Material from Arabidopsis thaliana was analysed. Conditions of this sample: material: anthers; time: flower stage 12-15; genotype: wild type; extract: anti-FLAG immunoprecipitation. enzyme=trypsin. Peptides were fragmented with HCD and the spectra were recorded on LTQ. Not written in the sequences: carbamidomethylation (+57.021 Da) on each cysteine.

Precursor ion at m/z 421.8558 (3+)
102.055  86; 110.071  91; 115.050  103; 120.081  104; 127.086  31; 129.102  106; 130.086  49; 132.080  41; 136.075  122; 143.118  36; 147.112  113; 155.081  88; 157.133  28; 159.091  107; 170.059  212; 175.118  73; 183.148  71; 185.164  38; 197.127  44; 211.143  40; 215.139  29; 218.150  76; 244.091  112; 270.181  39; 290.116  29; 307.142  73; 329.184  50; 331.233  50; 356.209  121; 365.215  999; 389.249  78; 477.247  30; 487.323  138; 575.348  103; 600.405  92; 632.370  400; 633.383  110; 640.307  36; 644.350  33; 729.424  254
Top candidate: WGDAGHYAVCK (0.85)
PTMs: only the fixed ones
Elemental formula: C56H78N16O16S
Precursor mass error: -3.7 ppm
Share of listed intensity explained: 17%
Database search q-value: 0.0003
Neutral mass: 1262.546 Da
Annotation:
147.112	y1 +K
307.142	y2 +C
477.247	y4 +AV
640.307	y5 +Y
129.102	y1-H2O
130.086	y1-NH3
290.116	y2-NH3
110.071	immonium H
136.075	immonium Y
159.091	immonium W